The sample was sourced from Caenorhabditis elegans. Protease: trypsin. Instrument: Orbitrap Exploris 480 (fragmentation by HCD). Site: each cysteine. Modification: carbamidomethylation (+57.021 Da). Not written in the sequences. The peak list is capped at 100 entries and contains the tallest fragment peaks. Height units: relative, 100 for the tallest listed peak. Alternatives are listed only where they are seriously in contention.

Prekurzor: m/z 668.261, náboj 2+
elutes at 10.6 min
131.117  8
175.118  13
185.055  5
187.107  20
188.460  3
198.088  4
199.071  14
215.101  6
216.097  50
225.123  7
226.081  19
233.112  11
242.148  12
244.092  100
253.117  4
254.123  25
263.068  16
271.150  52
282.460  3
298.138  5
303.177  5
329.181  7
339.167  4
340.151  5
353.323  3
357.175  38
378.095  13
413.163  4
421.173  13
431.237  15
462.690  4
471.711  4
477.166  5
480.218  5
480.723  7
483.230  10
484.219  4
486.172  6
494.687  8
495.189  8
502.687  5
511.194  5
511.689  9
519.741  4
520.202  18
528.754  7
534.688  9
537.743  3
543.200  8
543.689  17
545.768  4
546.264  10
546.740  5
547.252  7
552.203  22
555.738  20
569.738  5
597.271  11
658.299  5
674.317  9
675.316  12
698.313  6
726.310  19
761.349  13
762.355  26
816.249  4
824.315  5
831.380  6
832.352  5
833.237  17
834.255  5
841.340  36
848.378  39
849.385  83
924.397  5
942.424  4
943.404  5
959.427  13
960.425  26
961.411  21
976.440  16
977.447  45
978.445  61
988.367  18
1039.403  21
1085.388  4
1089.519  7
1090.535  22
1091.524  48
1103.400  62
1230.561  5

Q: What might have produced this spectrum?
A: NRPDNEDM[Oxidation]DVD
Match confidence: secure

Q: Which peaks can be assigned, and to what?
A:
215.101 y2-H2O
233.112 y2
254.123 b2-NH3
271.150 b2
378.095 internal DM[Oxidation]D
421.173 b7++
477.166 y4-H2O
483.230 b4
486.172 b8-NH3++
494.687 b8++
495.189 b8++ iso1
543.200 b9-H2O++
543.689 b9-NH3++
552.203 b9++
597.271 b5
726.310 b6
824.315 b7-NH3
841.340 b7
988.367 b8
1039.403 b9-CH4SO
1085.388 b9-H2O
1103.400 b9

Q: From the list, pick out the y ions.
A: y2.

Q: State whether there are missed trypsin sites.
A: None were missed.

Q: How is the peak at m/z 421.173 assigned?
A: It is b7++ at m/z 421.173: the first 7 residues (NRPDNED), charge 2+.